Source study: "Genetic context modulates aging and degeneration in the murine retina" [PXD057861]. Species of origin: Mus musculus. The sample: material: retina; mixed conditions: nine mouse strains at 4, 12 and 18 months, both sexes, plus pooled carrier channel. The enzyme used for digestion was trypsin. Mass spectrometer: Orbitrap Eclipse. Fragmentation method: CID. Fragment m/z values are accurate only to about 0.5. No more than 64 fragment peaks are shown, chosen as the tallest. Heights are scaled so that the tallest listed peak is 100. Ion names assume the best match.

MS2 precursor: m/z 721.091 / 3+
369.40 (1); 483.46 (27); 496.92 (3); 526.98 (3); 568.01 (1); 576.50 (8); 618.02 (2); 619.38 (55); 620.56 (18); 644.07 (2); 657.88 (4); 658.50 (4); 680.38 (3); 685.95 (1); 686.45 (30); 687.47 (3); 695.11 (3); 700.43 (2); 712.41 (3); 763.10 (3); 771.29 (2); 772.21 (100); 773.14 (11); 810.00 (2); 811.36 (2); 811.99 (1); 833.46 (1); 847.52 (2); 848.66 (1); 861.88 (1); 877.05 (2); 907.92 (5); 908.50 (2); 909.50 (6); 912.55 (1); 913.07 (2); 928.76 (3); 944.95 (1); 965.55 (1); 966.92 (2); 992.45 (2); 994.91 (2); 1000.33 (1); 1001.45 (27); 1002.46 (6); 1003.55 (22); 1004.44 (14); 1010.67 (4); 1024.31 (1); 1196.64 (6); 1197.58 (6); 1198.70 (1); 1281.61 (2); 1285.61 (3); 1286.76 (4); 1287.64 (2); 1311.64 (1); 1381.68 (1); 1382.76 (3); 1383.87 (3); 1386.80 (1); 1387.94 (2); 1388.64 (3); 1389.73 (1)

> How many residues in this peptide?
Residues: 13.

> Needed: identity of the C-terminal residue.
Arginine, R.

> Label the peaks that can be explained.
483.46 is b3^2, 496.92 is y8-18^2, 526.98 is b4^2, 576.50 is b5^2, 619.38 is y5, 620.56 is y5 13C, 657.88 is b6^2, 763.10 is b8-18^2, 772.21 is b8^2, 847.52 is y7, 848.66 is y7 13C, 877.05 is b10^2, 1010.67 is y8, 1196.64 is y10

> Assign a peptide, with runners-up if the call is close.
[TMTpro]-K[TMTpro]LDSVYLDPLAYR
Confidence: 99%
Alternative assignments: nothing close

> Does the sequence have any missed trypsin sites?
Missed cleavage count: 1; located after K1.

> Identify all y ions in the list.
y5, y7, y8 and y10.

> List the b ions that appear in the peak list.
b3, b4, b5, b6, b8 and b10.